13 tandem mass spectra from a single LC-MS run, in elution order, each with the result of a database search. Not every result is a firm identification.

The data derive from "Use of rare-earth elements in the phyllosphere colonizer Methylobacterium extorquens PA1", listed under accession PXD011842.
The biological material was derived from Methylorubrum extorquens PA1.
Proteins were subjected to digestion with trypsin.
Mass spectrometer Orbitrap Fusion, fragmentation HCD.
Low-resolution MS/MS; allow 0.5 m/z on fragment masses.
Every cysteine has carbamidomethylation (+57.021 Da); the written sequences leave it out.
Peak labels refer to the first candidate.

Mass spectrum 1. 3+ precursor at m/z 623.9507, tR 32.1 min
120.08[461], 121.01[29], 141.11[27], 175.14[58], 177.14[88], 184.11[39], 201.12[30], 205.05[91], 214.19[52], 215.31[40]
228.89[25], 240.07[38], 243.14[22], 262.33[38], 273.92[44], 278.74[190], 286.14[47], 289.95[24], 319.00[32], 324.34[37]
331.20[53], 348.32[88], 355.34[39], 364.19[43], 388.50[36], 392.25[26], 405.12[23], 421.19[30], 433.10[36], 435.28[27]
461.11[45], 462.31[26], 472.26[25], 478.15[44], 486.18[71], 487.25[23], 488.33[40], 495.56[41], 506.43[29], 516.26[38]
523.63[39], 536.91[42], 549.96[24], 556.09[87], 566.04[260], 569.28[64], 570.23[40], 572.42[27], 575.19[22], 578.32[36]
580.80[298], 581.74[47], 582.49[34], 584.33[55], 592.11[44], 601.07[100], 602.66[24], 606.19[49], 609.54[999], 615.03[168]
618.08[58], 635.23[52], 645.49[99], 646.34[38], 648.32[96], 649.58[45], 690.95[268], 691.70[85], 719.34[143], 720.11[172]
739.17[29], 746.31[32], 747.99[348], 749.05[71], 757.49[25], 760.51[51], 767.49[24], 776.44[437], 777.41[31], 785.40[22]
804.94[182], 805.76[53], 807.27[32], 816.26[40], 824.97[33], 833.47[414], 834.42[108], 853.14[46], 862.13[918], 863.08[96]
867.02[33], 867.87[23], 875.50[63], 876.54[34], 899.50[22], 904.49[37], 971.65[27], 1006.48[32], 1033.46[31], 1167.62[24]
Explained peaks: 120.08 (imm(F)), 175.14 (y1), 177.14 (a2), 205.05 (b2), 278.74 (y5++), 319.00 (b4), 433.10 (b6), 556.09 (y20+++ or y5), 580.80 (y13++), 609.54 (y14++), 690.95 (y15++), 719.34 (y16++), 747.99 (y17++), 776.44 (y18++), 804.94 (y19++), 833.47 (y20++), 862.13 (y21++), 875.50 (y8), 876.54 (y8 isotope)
Leading candidate: FGGGGGGYGGGGGGGFDRGPAR (99%)
Modified residues: none; Formula: C79H112N28O26; Order not shown by the fragments: G15-D17, R18-A21

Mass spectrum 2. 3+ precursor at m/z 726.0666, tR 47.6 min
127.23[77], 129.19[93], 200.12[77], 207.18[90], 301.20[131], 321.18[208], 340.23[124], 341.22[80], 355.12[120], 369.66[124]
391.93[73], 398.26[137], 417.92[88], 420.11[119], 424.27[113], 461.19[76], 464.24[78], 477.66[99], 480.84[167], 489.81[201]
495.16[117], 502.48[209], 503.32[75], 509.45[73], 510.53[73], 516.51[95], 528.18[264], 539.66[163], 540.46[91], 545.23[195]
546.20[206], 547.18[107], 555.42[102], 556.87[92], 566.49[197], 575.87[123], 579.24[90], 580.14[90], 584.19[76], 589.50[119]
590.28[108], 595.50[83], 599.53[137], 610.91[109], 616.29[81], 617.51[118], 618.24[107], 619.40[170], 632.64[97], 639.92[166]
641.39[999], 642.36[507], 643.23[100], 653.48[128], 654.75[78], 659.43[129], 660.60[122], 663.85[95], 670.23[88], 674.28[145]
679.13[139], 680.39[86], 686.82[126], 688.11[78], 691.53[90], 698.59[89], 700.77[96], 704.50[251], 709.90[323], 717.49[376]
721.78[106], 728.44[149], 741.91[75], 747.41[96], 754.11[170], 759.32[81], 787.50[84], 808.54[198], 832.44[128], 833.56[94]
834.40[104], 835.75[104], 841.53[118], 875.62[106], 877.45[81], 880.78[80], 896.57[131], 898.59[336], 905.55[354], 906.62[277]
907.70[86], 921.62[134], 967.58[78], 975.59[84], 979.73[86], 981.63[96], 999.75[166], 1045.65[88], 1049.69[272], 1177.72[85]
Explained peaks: 489.81 (b10++), 589.50 (b12++), 619.40 (b6-NH3 or y13-H2O++), 639.92 (b13++), 641.39 (y6), 642.36 (y6 isotope), 709.90 (b15-H2O++), 808.54 (b8), 841.53 (y8), 898.59 (y9), 921.62 (b9), 981.63 (y10-H2O or y20-H2O++), 999.75 (y10), 1049.69 (b11), 1177.72 (b12)
Leading candidate: VPRPDAATIGAQTGTVPAAVQR (90%)
Modified residues: none; Formula: C93H158N30O30; Order not shown by the fragments: V1-T8, T15-V16, P17-R22

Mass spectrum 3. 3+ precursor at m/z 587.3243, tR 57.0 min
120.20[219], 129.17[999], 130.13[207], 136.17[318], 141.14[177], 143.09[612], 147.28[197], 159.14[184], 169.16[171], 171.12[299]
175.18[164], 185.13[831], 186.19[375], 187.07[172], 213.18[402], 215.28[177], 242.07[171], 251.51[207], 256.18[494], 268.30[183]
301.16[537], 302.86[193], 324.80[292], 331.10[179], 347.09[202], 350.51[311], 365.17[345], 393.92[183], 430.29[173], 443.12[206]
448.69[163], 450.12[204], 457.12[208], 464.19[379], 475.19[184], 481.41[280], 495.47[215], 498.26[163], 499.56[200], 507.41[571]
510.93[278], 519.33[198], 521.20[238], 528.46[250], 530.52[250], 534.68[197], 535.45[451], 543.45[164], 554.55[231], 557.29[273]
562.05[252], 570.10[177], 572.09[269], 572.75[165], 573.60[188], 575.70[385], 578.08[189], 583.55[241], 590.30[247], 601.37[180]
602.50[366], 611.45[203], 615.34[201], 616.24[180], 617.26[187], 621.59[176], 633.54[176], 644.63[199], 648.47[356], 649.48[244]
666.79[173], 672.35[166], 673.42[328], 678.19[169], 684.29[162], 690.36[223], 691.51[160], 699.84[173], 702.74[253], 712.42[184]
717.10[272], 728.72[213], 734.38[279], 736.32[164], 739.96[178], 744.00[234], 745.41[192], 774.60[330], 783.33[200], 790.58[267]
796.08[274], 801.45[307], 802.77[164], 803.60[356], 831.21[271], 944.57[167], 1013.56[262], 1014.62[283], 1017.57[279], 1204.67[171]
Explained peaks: 129.17 (y1-H2O), 147.28 (y1), 159.14 (imm(W)), 185.13 (a2), 213.18 (b2), 557.29 (b5), 602.50 (y10++), 672.35 (y6-H2O), 690.36 (y6), 717.10 (y12++), 728.72 (b12++), 774.60 (y13++), 803.60 (y7), 831.21 (y14++), 1017.57 (y9)
Leading candidate: VLDTKWTLLQEQGTK (95%)
Modified residues: none; Formula: C79H130N20O25; Order not shown by the fragments: T4-K5, T7-L8, Q10-Q12, G13-T14

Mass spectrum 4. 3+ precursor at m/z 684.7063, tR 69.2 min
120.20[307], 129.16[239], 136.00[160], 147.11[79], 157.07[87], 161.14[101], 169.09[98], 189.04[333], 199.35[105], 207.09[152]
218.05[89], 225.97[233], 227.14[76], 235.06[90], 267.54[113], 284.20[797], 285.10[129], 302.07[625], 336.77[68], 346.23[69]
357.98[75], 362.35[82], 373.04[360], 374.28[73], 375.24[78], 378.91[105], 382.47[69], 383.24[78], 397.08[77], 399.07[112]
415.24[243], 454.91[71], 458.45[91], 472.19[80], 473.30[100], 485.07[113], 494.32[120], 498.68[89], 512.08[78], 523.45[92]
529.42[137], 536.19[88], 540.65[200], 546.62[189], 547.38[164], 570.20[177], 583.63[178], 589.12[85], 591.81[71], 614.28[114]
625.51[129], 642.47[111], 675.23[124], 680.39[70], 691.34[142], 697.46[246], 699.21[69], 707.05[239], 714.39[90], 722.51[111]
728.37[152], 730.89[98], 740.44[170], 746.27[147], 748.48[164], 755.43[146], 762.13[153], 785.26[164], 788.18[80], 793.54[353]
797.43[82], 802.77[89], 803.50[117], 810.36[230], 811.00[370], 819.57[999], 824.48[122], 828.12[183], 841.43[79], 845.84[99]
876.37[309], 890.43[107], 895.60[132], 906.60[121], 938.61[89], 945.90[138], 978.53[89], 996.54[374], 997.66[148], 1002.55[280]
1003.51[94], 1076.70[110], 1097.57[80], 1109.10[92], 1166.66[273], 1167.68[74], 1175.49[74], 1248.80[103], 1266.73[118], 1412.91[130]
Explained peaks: 120.20 (imm(F)), 129.16 (y1-H2O), 147.11 (y1), 161.14 (a2), 189.04 (b2), 284.20 (y2), 302.07 (b3), 346.23 (y6++), 415.24 (b4), 494.32 (b5-H2O), 691.34 (y6), 707.05 (y13++), 730.89 (b14++), 748.48 (y7), 819.57 (y15++), 876.37 (y16++), 895.60 (y8), 978.53 (y9-H2O), 996.54 (y9), 997.66 (y9 isotope), 1166.66 (y11), 1167.68 (y11 isotope), 1412.91 (y13)
Leading candidate: STILPQFVGITFGVHNGHK (99%)
Modified residues: none; Formula: C95H146N26O25; Order not shown by the fragments: S1-T2, P5-Q6, F7-V8, G9-I10, H15-G17

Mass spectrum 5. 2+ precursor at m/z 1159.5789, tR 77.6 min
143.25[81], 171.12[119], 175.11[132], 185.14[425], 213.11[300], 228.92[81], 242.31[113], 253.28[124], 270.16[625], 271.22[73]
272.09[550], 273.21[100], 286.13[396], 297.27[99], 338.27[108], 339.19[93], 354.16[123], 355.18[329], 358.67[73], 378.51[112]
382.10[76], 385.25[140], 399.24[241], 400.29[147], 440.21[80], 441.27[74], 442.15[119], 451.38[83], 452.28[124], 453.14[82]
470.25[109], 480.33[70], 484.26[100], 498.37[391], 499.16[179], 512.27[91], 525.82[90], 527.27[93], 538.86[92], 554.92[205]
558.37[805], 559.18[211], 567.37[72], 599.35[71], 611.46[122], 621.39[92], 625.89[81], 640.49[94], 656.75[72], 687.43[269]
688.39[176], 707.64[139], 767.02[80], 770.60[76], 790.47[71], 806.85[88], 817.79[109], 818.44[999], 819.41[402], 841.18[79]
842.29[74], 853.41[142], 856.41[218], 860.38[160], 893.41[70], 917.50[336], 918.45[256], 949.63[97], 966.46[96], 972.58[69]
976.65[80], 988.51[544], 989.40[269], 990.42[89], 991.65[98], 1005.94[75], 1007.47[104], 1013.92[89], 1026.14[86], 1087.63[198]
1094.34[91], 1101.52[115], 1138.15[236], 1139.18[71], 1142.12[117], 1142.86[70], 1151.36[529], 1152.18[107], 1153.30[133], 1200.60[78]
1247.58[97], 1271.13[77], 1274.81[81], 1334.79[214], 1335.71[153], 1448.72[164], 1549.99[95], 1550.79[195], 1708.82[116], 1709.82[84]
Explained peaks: 175.11 (y1), 185.14 (a2), 213.11 (b2), 242.31 (a3), 270.16 (b3), 272.09 (y2), 400.29 (y3), 470.25 (a5), 480.33 (b5-H2O), 484.26 (y4-NH3), 498.37 (b5), 558.37 (y5), 559.18 (y5 isotope), 611.46 (b6), 640.49 (a7), 687.43 (y6), 818.44 (y7), 819.41 (y7 isotope), 917.50 (y8), 988.51 (y9), 989.40 (y9 isotope), 1087.63 (y10), 1247.58 (y11), 1334.79 (y12), 1335.71 (y12 isotope), 1448.72 (y13)
Leading candidate: VIGIDLGTTNSCVAVMEGTQPR (99%)
Modified residues: only the fixed ones; Formula: C96H164N28O34S2; Order not shown by the fragments: V1-I2, I4-D5, G7-T9, G18-T19

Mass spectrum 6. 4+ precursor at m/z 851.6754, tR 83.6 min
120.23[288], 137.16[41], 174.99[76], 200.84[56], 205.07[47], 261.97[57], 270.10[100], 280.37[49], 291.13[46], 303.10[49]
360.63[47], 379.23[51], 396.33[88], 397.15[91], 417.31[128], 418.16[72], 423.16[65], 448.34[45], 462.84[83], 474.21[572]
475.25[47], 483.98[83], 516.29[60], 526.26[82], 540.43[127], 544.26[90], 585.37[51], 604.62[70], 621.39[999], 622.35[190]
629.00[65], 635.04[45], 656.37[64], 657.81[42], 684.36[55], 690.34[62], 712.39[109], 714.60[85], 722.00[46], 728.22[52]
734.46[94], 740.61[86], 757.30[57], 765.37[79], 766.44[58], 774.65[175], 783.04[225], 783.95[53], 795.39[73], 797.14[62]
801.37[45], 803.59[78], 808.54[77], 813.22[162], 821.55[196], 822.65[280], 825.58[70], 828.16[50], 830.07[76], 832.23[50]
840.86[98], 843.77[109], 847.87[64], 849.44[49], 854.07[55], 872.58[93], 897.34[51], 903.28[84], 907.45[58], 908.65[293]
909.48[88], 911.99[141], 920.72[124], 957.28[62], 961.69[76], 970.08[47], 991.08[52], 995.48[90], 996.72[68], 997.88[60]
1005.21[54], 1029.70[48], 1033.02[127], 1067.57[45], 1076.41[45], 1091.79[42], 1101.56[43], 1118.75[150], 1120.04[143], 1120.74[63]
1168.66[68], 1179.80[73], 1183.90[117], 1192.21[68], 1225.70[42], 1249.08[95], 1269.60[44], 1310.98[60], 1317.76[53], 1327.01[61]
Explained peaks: 120.23 (imm(F)), 417.31 (y4), 474.21 (y5), 475.25 (y5 isotope), 621.39 (y6), 622.35 (y6 isotope), 684.36 (b6), 734.46 (y7), 783.04 (y17++), 813.22 (b14++), 821.55 (y8), 908.65 (y9), 909.48 (y9 isotope), 920.72 (b16++), 995.48 (b9-NH3 or b18-H2O++), 1033.02 (b19++), 1118.75 (y23++ or b22++), 1192.21 (b23++), 1225.70 (y12), 1249.08 (b24++)
Leading candidate: SLNQQLEQAREQAQSQPAGGGGFLSSIFGGGQR (99%)
Modified residues: none; Formula: C143H227N47O50; Order not shown by the fragments: S1-L6, E7-Q14, S15-Q16, P17-G19, G22-F23, G30-R33

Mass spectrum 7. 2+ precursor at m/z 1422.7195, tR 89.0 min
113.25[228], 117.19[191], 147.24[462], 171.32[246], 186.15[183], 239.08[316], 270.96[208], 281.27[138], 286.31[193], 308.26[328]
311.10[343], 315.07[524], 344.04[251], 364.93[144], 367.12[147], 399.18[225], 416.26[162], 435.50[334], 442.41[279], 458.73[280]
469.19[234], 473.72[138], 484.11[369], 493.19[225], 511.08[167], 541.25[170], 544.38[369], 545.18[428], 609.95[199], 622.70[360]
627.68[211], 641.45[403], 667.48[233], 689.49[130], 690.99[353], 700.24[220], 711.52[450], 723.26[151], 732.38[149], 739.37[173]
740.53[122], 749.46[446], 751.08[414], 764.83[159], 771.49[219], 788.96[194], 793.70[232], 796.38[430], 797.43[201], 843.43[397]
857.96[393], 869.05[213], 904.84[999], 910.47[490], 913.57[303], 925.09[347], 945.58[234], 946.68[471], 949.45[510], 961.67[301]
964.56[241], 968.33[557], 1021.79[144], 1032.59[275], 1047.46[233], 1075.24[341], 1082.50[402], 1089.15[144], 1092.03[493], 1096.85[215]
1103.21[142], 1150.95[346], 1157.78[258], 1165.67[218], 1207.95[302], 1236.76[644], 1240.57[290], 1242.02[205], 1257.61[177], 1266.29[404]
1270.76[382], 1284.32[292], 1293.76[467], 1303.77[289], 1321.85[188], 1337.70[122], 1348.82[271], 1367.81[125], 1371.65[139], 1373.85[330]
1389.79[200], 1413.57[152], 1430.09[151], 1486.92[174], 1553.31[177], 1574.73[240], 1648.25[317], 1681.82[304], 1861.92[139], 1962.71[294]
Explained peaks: 239.08 (b2), 544.38 (y6), 739.37 (a7 or b14++), 771.49 (y8), 913.57 (y10), 945.58 (b9-H2O), 1032.59 (b10-H2O), 1303.77 (y26++), 1348.82 (b13), 1367.81 (y14), 1413.57 (parent-H2O++), 1681.82 (y17)
Leading candidate: THLQDATPVSLGQEFSGYAAQVALGGAR (90%)
Modified residues: none; Formula: C124H194N36O41; Order not shown by the fragments: T1-H2, L3-L11, G12-Q13, F15-Y18, Q21-V22, A23-R28

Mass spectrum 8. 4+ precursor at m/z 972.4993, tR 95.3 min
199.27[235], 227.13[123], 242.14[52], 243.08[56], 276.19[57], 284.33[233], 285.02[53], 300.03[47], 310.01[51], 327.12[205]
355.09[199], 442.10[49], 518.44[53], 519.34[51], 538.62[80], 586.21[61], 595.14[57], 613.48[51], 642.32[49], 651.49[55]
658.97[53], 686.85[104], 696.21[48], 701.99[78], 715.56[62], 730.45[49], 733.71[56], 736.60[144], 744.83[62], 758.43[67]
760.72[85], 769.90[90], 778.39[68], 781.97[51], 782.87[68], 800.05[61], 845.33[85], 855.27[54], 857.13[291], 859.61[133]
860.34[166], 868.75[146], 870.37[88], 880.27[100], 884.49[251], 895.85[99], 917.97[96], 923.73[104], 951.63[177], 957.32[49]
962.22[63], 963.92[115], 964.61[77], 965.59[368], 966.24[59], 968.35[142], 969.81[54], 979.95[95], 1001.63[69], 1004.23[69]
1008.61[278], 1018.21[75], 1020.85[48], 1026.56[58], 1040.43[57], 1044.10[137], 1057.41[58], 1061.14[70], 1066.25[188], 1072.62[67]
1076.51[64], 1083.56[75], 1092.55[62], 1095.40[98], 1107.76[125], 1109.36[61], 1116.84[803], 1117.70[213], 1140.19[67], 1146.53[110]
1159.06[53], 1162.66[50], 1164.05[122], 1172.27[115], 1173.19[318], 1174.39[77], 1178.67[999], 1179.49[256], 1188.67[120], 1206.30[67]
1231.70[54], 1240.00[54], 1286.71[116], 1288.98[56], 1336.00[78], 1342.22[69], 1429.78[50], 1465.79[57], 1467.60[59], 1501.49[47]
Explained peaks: 199.27 (a2), 227.13 (b2 or b5++), 276.19 (y2), 284.33 (b3), 518.44 (y4), 859.61 (y7), 868.75 (b9), 870.37 (b18-H2O++), 923.73 (y15++), 968.35 (parent-H2O++++), 1008.61 (y17++), 1066.25 (y18++), 1072.62 (b11), 1107.76 (y19-H2O++ or y30-H2O+++), 1116.84 (y19++), 1173.19 (y20++), 1178.67 (y32+++), 1231.70 (y10), 1286.71 (y23++), 1429.78 (b15), 1465.79 (y12)
Leading candidate: LIGAPPGYVGFDQGGLLTDGIDQHPHCVLLLDEIEK (99%)
Modified residues: only the fixed ones; Formula: C175H272N44O54S; Order not shown by the fragments: L1-G3, P5-V9, G10-F11, D12-Q13, G20-I21, D22-H24, P25-H26, C27-L29, L30-D32, E33-I34, E35-K36

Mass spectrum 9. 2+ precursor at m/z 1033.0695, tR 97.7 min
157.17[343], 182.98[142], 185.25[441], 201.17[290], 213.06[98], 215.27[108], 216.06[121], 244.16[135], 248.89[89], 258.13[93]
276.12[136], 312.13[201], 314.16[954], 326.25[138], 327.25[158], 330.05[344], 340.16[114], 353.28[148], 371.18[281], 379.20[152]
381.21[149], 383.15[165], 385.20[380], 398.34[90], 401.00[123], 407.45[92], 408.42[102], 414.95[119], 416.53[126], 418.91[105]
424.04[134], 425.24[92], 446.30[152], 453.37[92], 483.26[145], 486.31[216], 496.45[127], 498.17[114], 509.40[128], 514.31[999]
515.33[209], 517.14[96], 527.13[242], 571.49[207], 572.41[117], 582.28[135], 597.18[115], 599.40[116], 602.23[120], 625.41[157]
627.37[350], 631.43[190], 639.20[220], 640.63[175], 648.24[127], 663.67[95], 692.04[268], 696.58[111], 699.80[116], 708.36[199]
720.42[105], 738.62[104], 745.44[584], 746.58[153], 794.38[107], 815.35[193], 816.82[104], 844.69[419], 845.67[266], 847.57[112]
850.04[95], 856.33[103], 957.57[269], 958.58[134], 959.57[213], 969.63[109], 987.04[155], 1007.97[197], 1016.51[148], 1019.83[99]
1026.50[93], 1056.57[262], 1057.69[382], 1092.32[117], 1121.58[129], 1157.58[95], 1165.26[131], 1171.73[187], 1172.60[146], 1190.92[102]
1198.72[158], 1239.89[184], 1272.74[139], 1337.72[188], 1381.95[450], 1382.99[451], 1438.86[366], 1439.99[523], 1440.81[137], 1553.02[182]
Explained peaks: 157.17 (a2 or y1-H2O), 185.25 (b2), 276.12 (y2), 314.16 (b3), 385.20 (b4), 446.30 (y4), 486.31 (a5), 514.31 (b5), 515.33 (b5 isotope), 599.40 (a6), 627.37 (b6), 631.43 (y6), 745.44 (y7), 746.58 (y7 isotope), 844.69 (y8), 845.67 (y8 isotope), 957.57 (y9), 958.58 (y9 isotope), 1056.57 (y10), 1171.73 (y11), 1172.60 (y11 isotope), 1381.95 (y13), 1382.99 (y13 isotope), 1438.86 (y14)
Leading candidate: AIEAELGPIDVLVNNAGITR (99%)
Modified residues: none; Formula: C90H153N25O30; Order not shown by the fragments: A1-I2, P8-I9, N15-A16, G17-I18, T19-R20

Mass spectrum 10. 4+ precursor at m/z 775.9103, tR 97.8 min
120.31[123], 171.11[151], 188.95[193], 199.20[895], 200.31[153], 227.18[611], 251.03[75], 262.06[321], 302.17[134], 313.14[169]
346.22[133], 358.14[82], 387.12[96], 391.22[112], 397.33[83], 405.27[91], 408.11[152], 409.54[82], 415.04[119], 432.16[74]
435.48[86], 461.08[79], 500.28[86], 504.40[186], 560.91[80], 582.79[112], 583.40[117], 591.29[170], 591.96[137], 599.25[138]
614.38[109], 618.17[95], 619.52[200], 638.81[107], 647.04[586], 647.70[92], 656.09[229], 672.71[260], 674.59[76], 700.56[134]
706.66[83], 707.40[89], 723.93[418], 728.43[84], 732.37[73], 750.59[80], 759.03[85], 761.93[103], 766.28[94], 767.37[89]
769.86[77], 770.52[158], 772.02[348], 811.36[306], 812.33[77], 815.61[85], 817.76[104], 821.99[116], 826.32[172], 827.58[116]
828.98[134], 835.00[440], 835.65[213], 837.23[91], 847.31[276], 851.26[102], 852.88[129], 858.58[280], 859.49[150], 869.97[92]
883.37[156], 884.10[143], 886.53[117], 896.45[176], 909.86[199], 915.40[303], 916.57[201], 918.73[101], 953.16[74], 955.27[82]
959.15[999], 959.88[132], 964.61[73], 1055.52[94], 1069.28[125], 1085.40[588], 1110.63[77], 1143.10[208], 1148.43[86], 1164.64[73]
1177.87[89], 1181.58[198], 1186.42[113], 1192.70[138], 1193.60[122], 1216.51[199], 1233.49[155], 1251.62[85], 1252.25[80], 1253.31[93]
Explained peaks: 199.20 (a2), 227.18 (b2), 262.06 (y2), 358.14 (b3), 391.22 (y3), 397.33 (b4-H2O), 504.40 (y4), 599.25 (b6), 723.93 (y19+++), 732.37 (y6), 769.86 (y13++), 811.36 (y21+++), 835.00 (y22+++), 896.45 (y24+++ or b17++), 915.40 (y25+++), 959.15 (y26+++), 1085.40 (y19++), 1164.64 (y10-NH3), 1181.58 (y10), 1216.51 (y21++), 1251.62 (y22++)
Leading candidate: LLMGLAAFDGPHLLILDEPTNHLDIESR (99%)
Modified residues: none; Formula: C139H222N36O42S; Order not shown by the fragments: G4-A6, F8-D9, G10-I15, L16-E18, P19-H22, L23-D24, S27-R28

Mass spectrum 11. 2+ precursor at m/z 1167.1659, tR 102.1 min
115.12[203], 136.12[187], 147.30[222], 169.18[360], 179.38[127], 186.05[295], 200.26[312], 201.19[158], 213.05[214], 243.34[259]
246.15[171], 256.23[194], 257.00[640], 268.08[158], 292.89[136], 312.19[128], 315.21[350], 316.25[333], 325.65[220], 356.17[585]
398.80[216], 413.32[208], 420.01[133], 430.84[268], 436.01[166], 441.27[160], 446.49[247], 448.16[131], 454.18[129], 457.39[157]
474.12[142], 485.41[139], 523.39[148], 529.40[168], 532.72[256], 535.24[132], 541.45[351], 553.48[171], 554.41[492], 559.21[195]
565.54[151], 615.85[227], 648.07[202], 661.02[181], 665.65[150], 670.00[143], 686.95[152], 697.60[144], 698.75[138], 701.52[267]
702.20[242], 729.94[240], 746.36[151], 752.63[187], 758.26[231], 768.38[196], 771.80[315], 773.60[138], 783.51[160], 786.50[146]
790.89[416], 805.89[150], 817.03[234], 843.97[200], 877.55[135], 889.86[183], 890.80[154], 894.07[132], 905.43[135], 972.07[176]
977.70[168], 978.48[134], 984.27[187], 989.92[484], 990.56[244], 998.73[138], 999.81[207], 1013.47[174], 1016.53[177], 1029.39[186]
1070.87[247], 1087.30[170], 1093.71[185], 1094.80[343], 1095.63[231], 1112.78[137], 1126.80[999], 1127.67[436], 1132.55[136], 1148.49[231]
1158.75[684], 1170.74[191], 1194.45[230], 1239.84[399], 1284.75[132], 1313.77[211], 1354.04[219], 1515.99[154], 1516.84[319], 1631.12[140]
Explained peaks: 136.12 (imm(Y)), 147.30 (y1), 169.18 (b2-NH3), 186.05 (b2), 200.26 (y2-H2O), 257.00 (b3), 356.17 (b4), 523.39 (y5-H2O), 541.45 (y5), 697.60 (y6), 768.38 (y7), 989.92 (y18++), 1094.80 (b10), 1095.63 (b10 isotope), 1126.80 (y11), 1127.67 (y11 isotope), 1239.84 (y12), 1515.99 (y14)
Leading candidate: ANAVYEGIYLLGTSIARPLIAK (99%)
Modified residues: none; Formula: C108H177N27O30; Order not shown by the fragments: A1-N2, Y5-I8, Y9-L10, G12-I15, P18-A21

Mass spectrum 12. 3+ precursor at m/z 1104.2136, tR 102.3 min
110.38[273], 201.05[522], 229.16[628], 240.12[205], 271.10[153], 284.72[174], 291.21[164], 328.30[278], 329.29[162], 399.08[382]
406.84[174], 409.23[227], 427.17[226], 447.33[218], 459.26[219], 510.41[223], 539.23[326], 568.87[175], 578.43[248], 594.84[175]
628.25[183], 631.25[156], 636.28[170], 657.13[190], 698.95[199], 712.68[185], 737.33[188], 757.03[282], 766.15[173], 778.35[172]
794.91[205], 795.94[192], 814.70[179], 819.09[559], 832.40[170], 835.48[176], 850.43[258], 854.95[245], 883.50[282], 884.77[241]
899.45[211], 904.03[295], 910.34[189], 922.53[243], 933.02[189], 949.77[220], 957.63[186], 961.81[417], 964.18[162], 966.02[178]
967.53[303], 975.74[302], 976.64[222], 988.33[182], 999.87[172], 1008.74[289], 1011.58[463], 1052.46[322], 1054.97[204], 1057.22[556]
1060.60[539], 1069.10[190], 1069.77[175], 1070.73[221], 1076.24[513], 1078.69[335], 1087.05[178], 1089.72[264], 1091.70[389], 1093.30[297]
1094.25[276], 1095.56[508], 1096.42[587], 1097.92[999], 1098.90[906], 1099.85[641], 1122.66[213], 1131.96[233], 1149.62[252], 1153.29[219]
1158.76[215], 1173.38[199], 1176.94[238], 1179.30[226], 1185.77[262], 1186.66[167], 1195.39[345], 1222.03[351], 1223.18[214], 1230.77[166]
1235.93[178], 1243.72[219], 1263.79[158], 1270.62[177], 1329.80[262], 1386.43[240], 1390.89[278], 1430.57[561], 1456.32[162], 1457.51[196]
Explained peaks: 201.05 (a2), 229.16 (b2), 328.30 (b3), 698.95 (y12++), 850.43 (b8-H2O), 899.45 (y16++), 967.53 (y17++), 1222.03 (y21++), 1329.80 (y23++), 1386.43 (y24++)
Leading candidate: DLVPDLTNFYAQHASIEPWLQTETPAPEK (35%)

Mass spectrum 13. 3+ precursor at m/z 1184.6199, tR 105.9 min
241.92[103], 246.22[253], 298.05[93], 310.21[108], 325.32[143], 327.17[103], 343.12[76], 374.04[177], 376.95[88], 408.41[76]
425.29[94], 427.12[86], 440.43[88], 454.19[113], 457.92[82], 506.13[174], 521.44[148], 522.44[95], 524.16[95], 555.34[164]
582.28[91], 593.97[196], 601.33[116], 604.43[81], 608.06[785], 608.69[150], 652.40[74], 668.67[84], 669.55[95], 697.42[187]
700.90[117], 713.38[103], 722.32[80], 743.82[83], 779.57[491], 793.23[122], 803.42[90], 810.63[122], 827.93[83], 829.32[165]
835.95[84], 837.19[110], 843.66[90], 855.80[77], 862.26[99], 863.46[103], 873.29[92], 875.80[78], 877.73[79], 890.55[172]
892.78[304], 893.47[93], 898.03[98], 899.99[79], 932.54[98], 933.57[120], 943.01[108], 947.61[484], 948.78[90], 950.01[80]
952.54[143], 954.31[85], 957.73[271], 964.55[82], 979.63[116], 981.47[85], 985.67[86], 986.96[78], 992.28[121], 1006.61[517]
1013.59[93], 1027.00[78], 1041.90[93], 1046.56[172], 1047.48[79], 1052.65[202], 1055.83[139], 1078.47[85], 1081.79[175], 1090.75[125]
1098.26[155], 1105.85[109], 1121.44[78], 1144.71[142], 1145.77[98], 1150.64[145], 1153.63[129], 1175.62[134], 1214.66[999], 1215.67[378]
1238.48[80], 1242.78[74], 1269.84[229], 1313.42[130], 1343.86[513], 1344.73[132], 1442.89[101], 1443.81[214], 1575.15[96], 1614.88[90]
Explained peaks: 246.22 (y2), 325.32 (y5++), 521.44 (y4), 601.33 (b6-H2O), 608.06 (y11++), 779.57 (b15++), 835.95 (b16++), 890.55 (y7), 892.78 (b17++), 932.54 (b9), 947.61 (y8), 948.78 (y8 isotope), 1046.56 (y9), 1047.48 (y9 isotope), 1055.83 (b20++), 1098.26 (y20++), 1214.66 (y11), 1215.67 (y11 isotope), 1242.78 (b12-H2O), 1343.86 (y12), 1344.73 (y12 isotope), 1442.89 (y13)
Leading candidate: GGM[Oxidation]DIEEIAAKEPEALIQVVVEPAVGLQQFQAR (98%)
Modified residues: oxidation on M3; Formula: C156H255N41O51S; Order not shown by the fragments: G1-A9, A10-P13, E14-A15, Q18-V20, P23-A24, L27-Q28, F30-Q31, A32-R33